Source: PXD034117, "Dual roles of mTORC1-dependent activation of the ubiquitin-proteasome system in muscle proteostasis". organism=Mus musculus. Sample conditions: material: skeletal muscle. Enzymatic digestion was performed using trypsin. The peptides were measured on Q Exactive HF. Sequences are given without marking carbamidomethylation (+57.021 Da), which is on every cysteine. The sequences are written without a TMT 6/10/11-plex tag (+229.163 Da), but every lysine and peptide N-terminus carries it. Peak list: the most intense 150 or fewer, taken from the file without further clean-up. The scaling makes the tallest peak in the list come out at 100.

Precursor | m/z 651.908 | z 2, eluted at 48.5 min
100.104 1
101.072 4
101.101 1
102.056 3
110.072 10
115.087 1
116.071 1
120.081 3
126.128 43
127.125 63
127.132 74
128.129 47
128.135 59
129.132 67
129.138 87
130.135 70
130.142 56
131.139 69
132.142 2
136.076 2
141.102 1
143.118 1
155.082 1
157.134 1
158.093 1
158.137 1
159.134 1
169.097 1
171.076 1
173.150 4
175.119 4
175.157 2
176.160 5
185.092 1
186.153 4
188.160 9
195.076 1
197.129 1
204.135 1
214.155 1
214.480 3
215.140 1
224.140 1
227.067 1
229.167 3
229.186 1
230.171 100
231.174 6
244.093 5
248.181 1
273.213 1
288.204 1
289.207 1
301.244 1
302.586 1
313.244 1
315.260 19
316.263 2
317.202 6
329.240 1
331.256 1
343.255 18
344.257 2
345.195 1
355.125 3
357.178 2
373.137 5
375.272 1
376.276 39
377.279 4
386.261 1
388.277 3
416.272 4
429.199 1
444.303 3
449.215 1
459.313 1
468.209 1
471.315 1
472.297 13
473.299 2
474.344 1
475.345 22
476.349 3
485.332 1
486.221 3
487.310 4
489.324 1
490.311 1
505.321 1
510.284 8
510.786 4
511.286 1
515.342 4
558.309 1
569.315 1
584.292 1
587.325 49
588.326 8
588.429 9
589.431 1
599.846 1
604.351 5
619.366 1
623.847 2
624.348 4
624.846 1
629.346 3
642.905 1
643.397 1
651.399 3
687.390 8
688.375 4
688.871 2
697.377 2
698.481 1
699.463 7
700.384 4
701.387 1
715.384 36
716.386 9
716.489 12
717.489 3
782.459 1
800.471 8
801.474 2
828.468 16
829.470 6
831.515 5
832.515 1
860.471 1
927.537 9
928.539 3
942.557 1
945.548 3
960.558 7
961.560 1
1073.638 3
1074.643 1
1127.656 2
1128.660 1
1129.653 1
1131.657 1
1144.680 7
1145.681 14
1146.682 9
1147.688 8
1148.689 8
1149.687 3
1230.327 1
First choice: IEDQIVK (0.50); or LEDQIVK (0.50)
The I/L forms fit the peaks equally well.
Neutral mass: 1301.801 Da
Explained peaks, assuming the first: 101.072 immonium Q | 102.056 immonium E | 126.128 reporter ion | 127.125 reporter ion | 127.132 reporter ion | 128.129 reporter ion | 128.135 reporter ion | 129.132 reporter ion | 129.138 reporter ion | 130.135 reporter ion | 130.142 reporter ion | 131.139 reporter ion | 132.142 reporter ion iso1 | 230.171 cleaved tag | 231.174 cleaved tag iso1 | 244.093 internal DQ | 315.260 a1 | 316.263 a1 iso1 | 343.255 b1 | 344.257 b1 iso1 | 355.125 internal EDQ-H2O | 357.178 internal DQI | 373.137 internal EDQ | 376.276 y1 | 377.279 y1 iso1 | 444.303 a2 | 472.297 b2 | 473.299 b2 iso1 | 475.345 y2 | 476.349 y2 iso1 | 486.221 internal EDQI | 569.315 b3-H2O | 587.325 b3 | 588.326 b3 iso1 | 588.429 y3 | 589.431 y3 iso1 | 642.905 prec-H2O^2+ | 643.397 prec-NH3^2+ | 687.390 a4 | 697.377 b4-H2O | 698.481 y4-H2O | 699.463 y4-NH3 | 715.384 b4 | 716.386 b4 iso1 | 716.489 y4 | 717.489 y4 iso1 | 800.471 a5 | 801.474 a5 iso1 | 828.468 b5 | 829.470 b5 iso1 | 831.515 y5 | 832.515 y5 iso1 | 927.537 b6 | 928.539 b6 iso1 | 942.557 y6-H2O | 960.558 y6 | 961.560 y6 iso1